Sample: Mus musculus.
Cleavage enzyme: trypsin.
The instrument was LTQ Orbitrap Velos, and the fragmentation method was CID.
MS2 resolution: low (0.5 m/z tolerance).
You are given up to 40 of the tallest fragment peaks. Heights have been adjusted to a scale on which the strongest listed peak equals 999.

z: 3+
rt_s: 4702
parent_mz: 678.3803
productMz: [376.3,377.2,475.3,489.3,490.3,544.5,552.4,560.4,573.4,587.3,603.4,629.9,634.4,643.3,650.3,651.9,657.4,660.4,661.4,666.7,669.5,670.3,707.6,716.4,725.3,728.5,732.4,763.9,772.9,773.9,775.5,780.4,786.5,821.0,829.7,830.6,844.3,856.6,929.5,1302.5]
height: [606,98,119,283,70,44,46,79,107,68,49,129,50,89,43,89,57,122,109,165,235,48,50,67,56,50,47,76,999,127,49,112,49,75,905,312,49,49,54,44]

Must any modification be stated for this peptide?
Affirmative: a TMT 6/10/11-plex tag on the N-terminus and a TMT 6/10/11-plex tag on K14.

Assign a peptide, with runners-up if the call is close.
  (+229.16)-NEAELTEELTNAIK(+229.16)	very strong

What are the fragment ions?
m/z 376.3: y1
m/z 377.2: y1 M+1
m/z 489.3: y2
m/z 490.3: y2 M+1
m/z 544.5: b3
m/z 560.4: y3
m/z 573.4: b8^2
m/z 629.9: b9^2
m/z 657.4: y4-NH3
m/z 728.5: b11-H2O^2
m/z 763.9: b12-H2O^2
m/z 772.9: b12^2
m/z 775.5: y5
m/z 786.5: b5
m/z 829.7: b13^2

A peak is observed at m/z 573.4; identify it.
That peak, m/z 573.4, is b8^2: the first 8 residues (NEAELTEE), charge 2+.

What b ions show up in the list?
b3, b5, b8, b9, b12 and b13.

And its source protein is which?
Interferon-induced very large GTPase 1 (Gvin1, Q80SU7), residues 1205 to 1218.